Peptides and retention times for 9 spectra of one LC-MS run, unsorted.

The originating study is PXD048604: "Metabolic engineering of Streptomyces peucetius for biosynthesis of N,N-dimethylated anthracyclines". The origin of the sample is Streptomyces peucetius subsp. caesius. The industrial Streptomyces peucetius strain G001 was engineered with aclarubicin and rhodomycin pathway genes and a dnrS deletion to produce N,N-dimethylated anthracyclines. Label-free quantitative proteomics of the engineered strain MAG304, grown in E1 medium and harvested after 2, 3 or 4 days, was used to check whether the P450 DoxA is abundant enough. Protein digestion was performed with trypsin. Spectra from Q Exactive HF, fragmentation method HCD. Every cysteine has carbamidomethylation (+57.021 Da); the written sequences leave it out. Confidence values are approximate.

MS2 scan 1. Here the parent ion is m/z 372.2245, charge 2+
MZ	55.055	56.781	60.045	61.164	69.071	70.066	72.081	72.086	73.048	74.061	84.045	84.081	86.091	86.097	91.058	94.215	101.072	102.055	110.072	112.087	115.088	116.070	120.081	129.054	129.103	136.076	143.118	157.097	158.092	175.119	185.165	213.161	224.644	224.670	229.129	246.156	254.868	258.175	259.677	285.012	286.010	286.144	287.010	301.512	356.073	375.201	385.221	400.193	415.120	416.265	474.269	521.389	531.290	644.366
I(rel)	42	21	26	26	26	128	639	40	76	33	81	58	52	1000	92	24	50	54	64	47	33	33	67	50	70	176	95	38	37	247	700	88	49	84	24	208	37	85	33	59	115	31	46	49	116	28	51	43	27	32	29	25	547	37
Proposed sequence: VIGVEAR 95%
Fragment matches: [(72.081, "immonium V"), (84.045, "immonium E-H2O"), (86.097, "immonium L/I"), (102.055, "immonium E"), (112.087, "immonium R-NH3"), (129.103, "int GV-CO"), (157.097, "int GV"), (158.092, "y1-NH3+"), (175.119, "y1+"), (185.165, "a2+"), (213.161, "b2+"), (229.129, "y2-NH3+"), (246.156, "y2+"), (375.201, "y3+"), (474.269, "y4+"), (531.290, "y5+")]
Elution time: 24.0 minutes

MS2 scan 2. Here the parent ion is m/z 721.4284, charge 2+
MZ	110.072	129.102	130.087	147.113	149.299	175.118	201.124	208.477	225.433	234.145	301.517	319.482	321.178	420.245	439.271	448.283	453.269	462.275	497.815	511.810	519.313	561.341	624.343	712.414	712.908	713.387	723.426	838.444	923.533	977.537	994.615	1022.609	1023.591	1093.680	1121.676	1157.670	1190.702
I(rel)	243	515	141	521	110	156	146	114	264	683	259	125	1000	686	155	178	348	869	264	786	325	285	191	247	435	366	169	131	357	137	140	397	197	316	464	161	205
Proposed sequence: KRTSHITVVVSSK 99%
Fragment matches: [(110.072, "immonium H"), (129.102, "y1-H2O+"), (130.087, "y1-NH3+"), (147.113, "y1+"), (201.124, "int TV"), (234.145, "y2+"), (321.178, "y3+"), (420.245, "y4+"), (453.269, "b8-H2O++"), (462.275, "b8++"), (511.810, "b9++"), (519.313, "y5+"), (561.341, "b10++"), (712.414, "parent-H2O++"), (712.908, "parent-NH3++"), (723.426, "b6+"), (923.533, "b8+"), (994.615, "a9+"), (1022.609, "b9+"), (1093.680, "a10+"), (1121.676, "b10+"), (1190.702, "b11-H2O+")]
Elution time: 19.8 minutes

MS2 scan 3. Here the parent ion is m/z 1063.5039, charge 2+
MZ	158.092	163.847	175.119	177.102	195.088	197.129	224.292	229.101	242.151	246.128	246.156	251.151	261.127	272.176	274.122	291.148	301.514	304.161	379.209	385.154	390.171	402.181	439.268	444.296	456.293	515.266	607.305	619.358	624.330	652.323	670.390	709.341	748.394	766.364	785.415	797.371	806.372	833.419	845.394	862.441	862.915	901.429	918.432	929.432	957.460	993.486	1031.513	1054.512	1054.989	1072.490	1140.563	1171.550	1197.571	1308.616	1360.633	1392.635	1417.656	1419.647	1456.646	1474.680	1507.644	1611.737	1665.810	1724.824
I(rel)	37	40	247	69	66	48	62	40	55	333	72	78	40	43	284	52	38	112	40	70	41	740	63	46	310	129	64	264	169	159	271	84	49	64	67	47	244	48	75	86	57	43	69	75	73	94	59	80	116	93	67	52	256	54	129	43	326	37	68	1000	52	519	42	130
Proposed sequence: CLQLHGGYGFMNEYPIAR 99%
Fragment matches: [(158.092, "y1-NH3+"), (175.119, "y1+"), (195.088, "int HG"), (242.151, "int LQ"), (246.128, "a2+"), (246.156, "y2+"), (251.151, "int LH"), (274.122, "b2+"), (379.209, "int QLH"), (385.154, "b3-NH3+"), (402.181, "b3+"), (439.268, "y4-NH3+"), (456.293, "y4+"), (515.266, "b4+"), (619.358, "y5+"), (624.330, "a5+"), (652.323, "b5+"), (709.341, "b6+"), (748.394, "y6+"), (766.364, "b7+"), (797.371, "y14-H2O++"), (806.372, "y14++"), (862.441, "y7+"), (862.915, "y15++"), (901.429, "a8+"), (918.432, "y16-NH3++"), (929.432, "b8+"), (993.486, "y8+"), (1054.989, "parent-NH3++"), (1197.571, "y10+"), (1360.633, "y11+"), (1417.656, "y12+"), (1474.680, "y13+"), (1507.644, "b13+"), (1611.737, "y14+"), (1724.824, "y15+")]
Elution time: 51.1 minutes

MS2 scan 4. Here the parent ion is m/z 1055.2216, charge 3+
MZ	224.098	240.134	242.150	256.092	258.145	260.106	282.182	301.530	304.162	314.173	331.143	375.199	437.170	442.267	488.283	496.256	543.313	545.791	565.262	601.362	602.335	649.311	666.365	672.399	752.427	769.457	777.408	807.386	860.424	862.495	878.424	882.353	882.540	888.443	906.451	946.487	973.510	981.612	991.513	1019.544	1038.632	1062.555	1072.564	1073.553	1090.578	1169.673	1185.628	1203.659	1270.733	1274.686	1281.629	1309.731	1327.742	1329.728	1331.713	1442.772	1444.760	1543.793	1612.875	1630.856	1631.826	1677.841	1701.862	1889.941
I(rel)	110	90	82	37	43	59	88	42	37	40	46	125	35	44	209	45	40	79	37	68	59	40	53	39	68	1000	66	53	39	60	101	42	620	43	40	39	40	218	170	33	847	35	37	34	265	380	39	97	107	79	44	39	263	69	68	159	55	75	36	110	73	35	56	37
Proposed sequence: AIEKTGYDLVIAGMASTDGTMGVLPAILAER 99%
Fragment matches: [(240.134, "int EK-H2O"), (242.150, "int IAG"), (258.145, "int EK"), (260.106, "int AGM"), (282.182, "int LPA"), (304.162, "y2+"), (314.173, "b3+"), (331.143, "int AGMA"), (375.199, "y3+"), (437.170, "int TGYD"), (442.267, "b4+"), (488.283, "y4+"), (496.256, "b9++"), (543.313, "b5+"), (545.791, "b10++"), (601.362, "y5+"), (602.335, "b11++"), (666.365, "b13++"), (672.399, "y6+"), (752.427, "y7-NH3+"), (769.457, "y7+"), (860.424, "b8-H2O+"), (878.424, "b8+"), (882.540, "y8+"), (973.510, "b9-H2O+"), (981.612, "y9+"), (991.513, "b9+"), (1038.632, "y10+"), (1072.564, "b10-H2O+"), (1073.553, "b10-NH3+"), (1090.578, "b10+"), (1169.673, "y11+"), (1203.659, "b11+"), (1270.733, "y12+"), (1274.686, "b12+"), (1309.731, "y13-H2O+"), (1327.742, "y13+"), (1331.713, "b13+"), (1442.772, "y14+"), (1444.760, "b14-H2O+"), (1543.793, "y15+"), (1630.856, "y16+"), (1701.862, "y17+"), (1889.941, "y19+")]
Elution time: 66.5 minutes

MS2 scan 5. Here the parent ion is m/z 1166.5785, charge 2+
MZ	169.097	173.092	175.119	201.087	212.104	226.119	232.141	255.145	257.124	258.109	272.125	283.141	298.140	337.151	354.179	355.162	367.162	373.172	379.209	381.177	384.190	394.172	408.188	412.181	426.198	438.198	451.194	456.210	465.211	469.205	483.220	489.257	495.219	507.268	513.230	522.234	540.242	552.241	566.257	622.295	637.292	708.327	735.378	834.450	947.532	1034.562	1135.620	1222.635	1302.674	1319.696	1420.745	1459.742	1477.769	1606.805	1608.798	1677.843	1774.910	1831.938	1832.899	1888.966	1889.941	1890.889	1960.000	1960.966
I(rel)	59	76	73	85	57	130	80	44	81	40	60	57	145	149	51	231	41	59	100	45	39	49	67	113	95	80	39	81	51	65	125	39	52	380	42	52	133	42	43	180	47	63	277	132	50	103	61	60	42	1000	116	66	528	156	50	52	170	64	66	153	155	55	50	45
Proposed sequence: EAATAGGPAEGTPSTSLVLDQFGR 99%
Fragment matches: [(169.097, "int PA"), (173.092, "a2+"), (175.119, "y1+"), (201.087, "b2+"), (212.104, "int GGP"), (226.119, "int GPA"), (232.141, "y2+"), (258.109, "int AEG"), (272.125, "b3+"), (283.141, "int AGGP"), (298.140, "int PAE"), (355.162, "b4-H2O+"), (373.172, "b4+"), (379.209, "y3+"), (426.198, "b5-H2O+"), (456.210, "int PAEGT"), (483.220, "b6-H2O+"), (489.257, "y4-H2O+"), (507.268, "y4+"), (540.242, "b7-H2O+"), (622.295, "y5+"), (637.292, "b8-H2O+"), (708.327, "b9-H2O+"), (735.378, "y6+"), (834.450, "y7+"), (947.532, "y8+"), (1034.562, "y9+"), (1135.620, "y10+"), (1222.635, "y11+"), (1302.674, "y12-NH3+"), (1319.696, "y12+"), (1420.745, "y13+"), (1459.742, "y14-H2O+"), (1477.769, "y14+"), (1606.805, "y15+"), (1677.843, "y16+"), (1774.910, "y17+"), (1831.938, "y18+"), (1960.000, "y20+")]
Elution time: 51.9 minutes

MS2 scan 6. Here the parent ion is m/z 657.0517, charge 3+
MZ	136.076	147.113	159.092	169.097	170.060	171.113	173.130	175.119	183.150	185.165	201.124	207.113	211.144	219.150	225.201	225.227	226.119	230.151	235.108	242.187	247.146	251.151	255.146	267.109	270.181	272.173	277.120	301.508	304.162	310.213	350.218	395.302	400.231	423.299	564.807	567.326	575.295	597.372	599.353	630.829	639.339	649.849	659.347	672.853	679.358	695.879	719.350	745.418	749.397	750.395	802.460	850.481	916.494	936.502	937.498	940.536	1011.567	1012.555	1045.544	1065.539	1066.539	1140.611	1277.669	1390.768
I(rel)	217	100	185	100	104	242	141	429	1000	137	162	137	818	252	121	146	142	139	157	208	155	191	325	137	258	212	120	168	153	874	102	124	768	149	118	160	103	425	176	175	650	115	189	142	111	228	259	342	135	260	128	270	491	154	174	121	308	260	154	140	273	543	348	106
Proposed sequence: LGVPIVIHEANARPGLANK 99%
Fragment matches: [(147.113, "y1+"), (171.113, "b2+"), (242.187, "a3+"), (270.181, "b3+"), (310.213, "int VPI"), (350.218, "int VIH"), (423.299, "int PIVI"), (567.326, "y16+++"), (599.353, "y6+"), (630.829, "y12-NH3++"), (639.339, "y12++"), (695.879, "y13++"), (745.418, "y14++"), (850.481, "y16++"), (940.536, "y9+"), (1011.567, "y10+"), (1140.611, "y11+"), (1277.669, "y12+"), (1390.768, "y13+")]
Elution time: 41.4 minutes

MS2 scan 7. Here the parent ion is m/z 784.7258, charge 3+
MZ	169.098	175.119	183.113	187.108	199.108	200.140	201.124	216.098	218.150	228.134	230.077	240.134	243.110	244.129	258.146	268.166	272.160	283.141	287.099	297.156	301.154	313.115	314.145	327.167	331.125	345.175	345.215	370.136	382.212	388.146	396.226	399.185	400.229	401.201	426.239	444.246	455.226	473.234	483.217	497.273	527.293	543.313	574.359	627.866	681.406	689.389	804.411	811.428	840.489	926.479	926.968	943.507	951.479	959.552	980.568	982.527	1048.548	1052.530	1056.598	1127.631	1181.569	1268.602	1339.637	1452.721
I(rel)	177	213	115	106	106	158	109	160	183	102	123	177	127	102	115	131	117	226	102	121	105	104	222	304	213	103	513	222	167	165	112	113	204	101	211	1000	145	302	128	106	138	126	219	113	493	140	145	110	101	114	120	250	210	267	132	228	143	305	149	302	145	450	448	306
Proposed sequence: TGGDGIGGVSVLASETFDDTKPTK 99%
Fragment matches: [(216.098, "b3+"), (228.134, "int GIG"), (230.077, "int GGD"), (244.129, "int GVS"), (272.160, "int LAS"), (287.099, "int GGDG"), (301.154, "int GGVS"), (313.115, "b4-H2O+"), (327.167, "int DTK-H2O"), (331.125, "b4+"), (345.175, "int DTK"), (345.215, "y3+"), (370.136, "b5-H2O+"), (388.146, "b5+"), (401.201, "int LASE"), (483.217, "b6-H2O+"), (574.359, "y5+"), (689.389, "y6+"), (804.411, "y7+"), (926.479, "y18++"), (951.479, "y8+"), (1052.530, "y9+"), (1181.569, "y10+"), (1268.602, "y11+"), (1339.637, "y12+"), (1452.721, "y13+")]
Elution time: 50.7 minutes

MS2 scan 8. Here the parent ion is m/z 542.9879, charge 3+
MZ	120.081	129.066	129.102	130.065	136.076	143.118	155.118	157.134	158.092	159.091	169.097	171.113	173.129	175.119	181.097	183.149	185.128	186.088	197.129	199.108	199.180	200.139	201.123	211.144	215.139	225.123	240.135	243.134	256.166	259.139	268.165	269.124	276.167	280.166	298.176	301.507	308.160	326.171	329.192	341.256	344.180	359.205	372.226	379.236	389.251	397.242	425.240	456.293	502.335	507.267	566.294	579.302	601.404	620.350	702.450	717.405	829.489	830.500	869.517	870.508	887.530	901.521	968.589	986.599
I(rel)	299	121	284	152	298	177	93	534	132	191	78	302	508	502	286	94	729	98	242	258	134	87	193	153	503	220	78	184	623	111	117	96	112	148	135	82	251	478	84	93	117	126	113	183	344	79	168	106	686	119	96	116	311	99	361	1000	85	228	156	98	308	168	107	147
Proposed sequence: ELTVPTVGQTVILTR 99%
Fragment matches: [(158.092, "y1-NH3+"), (175.119, "y1+"), (215.139, "a2+"), (225.123, "b2-H2O+"), (243.134, "b2+"), (259.139, "y2-NH3+"), (276.167, "y2+"), (280.166, "int TVP-H2O"), (298.176, "int TVP"), (326.171, "b3-H2O+"), (344.180, "b3+"), (372.226, "y3-NH3+"), (389.251, "y3+"), (397.242, "int VPTV"), (425.240, "b4-H2O+"), (502.335, "y4+"), (601.404, "y5+"), (702.450, "y6+"), (830.500, "y7+"), (869.517, "y8-H2O+"), (870.508, "y8-NH3+"), (887.530, "y8+"), (968.589, "y9-H2O+"), (986.599, "y9+")]
Probably co-isolated: LAALPLGFAGR, charge 2, m/z 543.33; its peaks: b2+ 185.128, b3+ 256.166, y5+ 507.267, y6+ 620.350, y7+ 717.405, y9+ 901.521
Elution time: 53.7 minutes

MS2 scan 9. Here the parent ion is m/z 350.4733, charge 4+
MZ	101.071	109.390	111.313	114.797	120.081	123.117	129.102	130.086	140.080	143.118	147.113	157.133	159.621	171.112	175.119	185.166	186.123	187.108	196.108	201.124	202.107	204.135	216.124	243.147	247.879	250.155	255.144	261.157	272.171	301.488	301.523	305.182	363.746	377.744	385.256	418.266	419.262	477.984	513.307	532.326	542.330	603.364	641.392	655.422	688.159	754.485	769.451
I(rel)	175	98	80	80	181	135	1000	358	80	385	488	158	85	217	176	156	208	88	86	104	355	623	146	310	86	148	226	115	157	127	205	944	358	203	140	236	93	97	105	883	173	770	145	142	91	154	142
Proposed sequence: IKKGDLVQVITGK 99%
Fragment matches: [(101.071, "immonium Q"), (129.102, "y1-H2O+"), (130.086, "y1-NH3+"), (147.113, "y1+"), (186.123, "y2-H2O+"), (187.108, "y2-NH3+"), (201.124, "y4-NH3++"), (204.135, "y2+"), (305.182, "y3+"), (377.744, "b7++"), (418.266, "y4+"), (542.330, "b5+"), (655.422, "b6+"), (754.485, "b7+")]
Elution time: 37.7 minutes